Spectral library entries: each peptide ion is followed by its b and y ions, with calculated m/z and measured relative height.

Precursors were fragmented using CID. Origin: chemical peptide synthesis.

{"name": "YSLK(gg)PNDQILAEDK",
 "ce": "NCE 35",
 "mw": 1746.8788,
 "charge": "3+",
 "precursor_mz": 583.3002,
 "moz": [251.103, 262.140, 288.155, 344.697, 364.187, 391.182, 409.214, 462.219, 466.727, 530.757, 571.788, 575.304, 606.325, 643.841, 679.359, 688.388, 692.857, 703.377, 743.880, 749.399, 792.915, 801.394, 816.446, 817.420, 931.473, 932.447, 1060.506, 1142.569],
 "height": [9, 6, 1, 1, 1, 4, 3, 21, 5, 10, 100, 50, 41, 6, 3, 20, 29, 1, 5, 44, 9, 2, 4, 6, 3, 2, 3, 6],
 "annotation": ["b2", "y2", "y5++", "y6++", "b3", "y3", "b6++", "y4", "b7++", "b8++", "y10++", "y5", "b4", "b10++", "b11++", "y6", "y11++", "b5", "b12++", "y12++", "y13++", "b13++", "y7", "b6", "y8", "b7", "b8", "y10"]}

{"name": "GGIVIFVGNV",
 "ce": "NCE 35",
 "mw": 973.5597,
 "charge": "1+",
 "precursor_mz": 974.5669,
 "moz": [327.203, 388.219, 440.287, 535.287, 587.355, 648.372, 686.424, 743.445, 747.440, 857.488, 860.524, 917.545],
 "height": [3, 2, 8, 24, 52, 16, 100, 46, 5, 46, 2, 2],
 "annotation": ["b4", "y4", "b5", "y5", "b6", "y6", "b7", "b8", "y7", "b9", "y8", "y9"]}

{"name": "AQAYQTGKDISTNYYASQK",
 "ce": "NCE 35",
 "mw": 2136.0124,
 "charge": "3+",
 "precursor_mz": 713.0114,
 "moz": [271.140, 434.203, 562.262, 645.304, 663.310, 689.833, 737.862, 788.386, 852.415, 852.897, 933.947],
 "height": [9, 4, 3, 1, 2, 4, 12, 40, 18, 27, 100],
 "annotation": ["b3", "b4", "b5", "y11++", "b6", "b13++", "y13++", "y14++", "y15++", "b15++", "y16++"]}

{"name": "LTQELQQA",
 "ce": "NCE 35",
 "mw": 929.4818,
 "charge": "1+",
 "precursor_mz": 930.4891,
 "moz": [343.198, 346.172, 459.256, 472.240, 585.324, 588.299, 713.383, 716.357, 841.441],
 "height": [1, 6, 4, 8, 24, 3, 50, 9, 100],
 "annotation": ["b3", "y3", "y4", "b4", "b5", "y5", "b6", "y6", "b7"]}

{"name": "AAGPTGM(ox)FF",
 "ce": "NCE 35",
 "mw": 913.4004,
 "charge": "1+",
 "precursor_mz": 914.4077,
 "moz": [398.203, 455.225, 460.190, 517.212, 602.260, 618.259, 715.312, 749.329, 772.333, 843.371],
 "height": [1, 2, 5, 2, 13, 1, 26, 30, 100, 2],
 "annotation": ["b5", "b6", "y3", "y4", "b7", "y5", "y6", "b8", "y7", "y8"]}

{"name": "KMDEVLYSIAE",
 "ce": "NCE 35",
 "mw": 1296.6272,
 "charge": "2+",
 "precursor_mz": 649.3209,
 "moz": [219.098, 332.182, 375.170, 419.214, 483.734, 504.212, 540.276, 575.794, 582.277, 603.281, 695.361, 716.365, 794.429, 879.428, 923.472, 966.460, 1038.499, 1079.544, 1150.581],
 "height": [38, 5, 1, 39, 4, 7, 22, 89, 47, 38, 31, 47, 6, 100, 1, 20, 3, 90, 40],
 "annotation": ["y2", "y3", "b3", "y4", "b8++", "b4", "b9++", "b10++", "y5", "b5", "y6", "b6", "y7", "b7", "y8", "b8", "y9", "b9", "b10"]}

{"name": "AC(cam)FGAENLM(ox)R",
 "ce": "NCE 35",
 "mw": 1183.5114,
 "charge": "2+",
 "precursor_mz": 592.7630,
 "moz": [175.119, 232.075, 322.154, 375.184, 379.143, 435.238, 436.165, 477.229, 507.202, 549.281, 557.244, 636.245, 678.324, 749.361, 750.288, 806.383, 863.372, 953.451, 1010.407],
 "height": [3, 30, 14, 1, 15, 12, 9, 43, 19, 35, 16, 10, 41, 22, 9, 75, 7, 100, 7],
 "annotation": ["y1", "b2", "y2", "y6++", "b3", "y3", "b4", "y8++", "b5", "y4", "y9++", "b6", "y5", "y6", "b7", "y7", "b8", "y8", "b9"]}